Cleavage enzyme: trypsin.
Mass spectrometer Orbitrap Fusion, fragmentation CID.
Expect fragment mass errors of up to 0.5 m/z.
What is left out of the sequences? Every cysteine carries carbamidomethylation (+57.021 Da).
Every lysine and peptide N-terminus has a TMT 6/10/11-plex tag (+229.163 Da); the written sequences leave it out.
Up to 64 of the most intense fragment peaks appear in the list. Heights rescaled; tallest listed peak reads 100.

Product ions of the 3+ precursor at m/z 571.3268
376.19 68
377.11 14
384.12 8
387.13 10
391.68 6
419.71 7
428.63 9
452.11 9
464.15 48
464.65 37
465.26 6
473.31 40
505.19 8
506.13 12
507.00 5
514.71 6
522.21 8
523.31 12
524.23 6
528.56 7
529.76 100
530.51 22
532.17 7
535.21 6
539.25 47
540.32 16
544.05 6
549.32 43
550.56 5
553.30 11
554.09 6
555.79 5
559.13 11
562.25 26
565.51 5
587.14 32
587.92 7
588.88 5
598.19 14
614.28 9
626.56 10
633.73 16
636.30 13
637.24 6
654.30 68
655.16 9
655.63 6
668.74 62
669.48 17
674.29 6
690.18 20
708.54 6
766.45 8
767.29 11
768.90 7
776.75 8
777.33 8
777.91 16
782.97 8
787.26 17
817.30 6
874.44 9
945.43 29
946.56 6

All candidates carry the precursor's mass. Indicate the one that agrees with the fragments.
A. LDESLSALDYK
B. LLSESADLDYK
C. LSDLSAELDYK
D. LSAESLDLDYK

It's A: LDESLSALDYK.

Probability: 0.99
Interpreted peaks: 376.19 [y1] | 377.11 [y1 isotope] | 384.12 [y4^2+] | 419.71 [y5^2+] | 428.63 [b6-18^2+] | 464.15 [b7-18^2+] | 473.31 [b7^2+] | 522.21 [y2-17] | 529.76 [b8^2+] | 539.25 [y2] | 540.32 [y2 isotope] | 587.14 [b9^2+ or b3] | 636.30 [y3-18] | 654.30 [y3] | 655.16 [y3 isotope] | 668.74 [b10^2+] | 674.29 [b4] | 767.29 [y4] | 874.44 [b6] | 945.43 [b7] | 946.56 [b7 isotope]